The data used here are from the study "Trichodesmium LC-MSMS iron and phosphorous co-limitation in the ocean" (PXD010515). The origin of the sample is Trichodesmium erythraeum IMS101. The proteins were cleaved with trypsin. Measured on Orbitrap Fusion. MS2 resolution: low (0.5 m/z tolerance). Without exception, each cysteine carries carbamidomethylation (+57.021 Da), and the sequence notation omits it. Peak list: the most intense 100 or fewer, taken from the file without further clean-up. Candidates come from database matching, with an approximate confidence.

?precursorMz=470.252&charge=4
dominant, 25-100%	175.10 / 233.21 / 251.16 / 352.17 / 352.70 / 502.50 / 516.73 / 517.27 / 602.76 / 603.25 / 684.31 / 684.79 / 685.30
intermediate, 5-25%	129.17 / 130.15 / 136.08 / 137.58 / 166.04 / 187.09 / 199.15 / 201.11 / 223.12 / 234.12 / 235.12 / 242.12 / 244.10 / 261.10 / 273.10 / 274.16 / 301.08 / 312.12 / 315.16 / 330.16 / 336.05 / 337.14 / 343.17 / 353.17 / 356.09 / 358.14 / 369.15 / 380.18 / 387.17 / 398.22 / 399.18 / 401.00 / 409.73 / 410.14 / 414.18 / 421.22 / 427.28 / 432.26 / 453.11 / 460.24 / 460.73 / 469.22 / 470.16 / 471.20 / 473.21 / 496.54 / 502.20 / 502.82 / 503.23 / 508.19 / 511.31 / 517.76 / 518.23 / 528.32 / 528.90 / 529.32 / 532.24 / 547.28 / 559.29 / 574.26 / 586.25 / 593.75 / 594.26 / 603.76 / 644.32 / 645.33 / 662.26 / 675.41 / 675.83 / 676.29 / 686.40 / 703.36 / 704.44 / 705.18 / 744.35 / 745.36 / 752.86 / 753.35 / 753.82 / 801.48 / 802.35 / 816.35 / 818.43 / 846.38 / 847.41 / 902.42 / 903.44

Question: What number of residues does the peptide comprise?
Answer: Peptide length = 16 residues.

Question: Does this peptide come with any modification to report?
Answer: No, none.

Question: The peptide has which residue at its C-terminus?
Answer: R, that is, arginine.

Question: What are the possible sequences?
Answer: LFLHYGDLTDGTTLRR
Confidence: 99%

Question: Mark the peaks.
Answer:
m/z 136.08: Y immonium
m/z 175.10: y(1)
m/z 233.21: a(2)
m/z 261.10: b(2)
m/z 352.17: y(6)^2
m/z 427.28: y(3)-NH3
m/z 460.24: y(8)^2
m/z 502.50: y(13)^3
m/z 511.31: b(4)
m/z 516.73: y(9)^2
m/z 528.32: y(4)-NH3
m/z 574.26: y(10)^2
m/z 602.76: y(11)^2
m/z 684.79: y(12)^2
m/z 703.36: y(6)
m/z 704.44: y(6) iso1
m/z 752.86: y(13)^2
m/z 846.38: b(7)

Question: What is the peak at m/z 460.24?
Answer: The ion observed at m/z 460.24 is y(8)^2. It represents the last 8 residues (TDGTTLRR), charge 2+.

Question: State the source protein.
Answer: GDP-mannose 4,6-dehydratase (gmd, Q118X8), residues 60 to 75.

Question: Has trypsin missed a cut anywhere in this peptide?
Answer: 1 skipped, after R15.

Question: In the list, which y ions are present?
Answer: y1, y6, y8, y9, y10, y11, y12 and y13.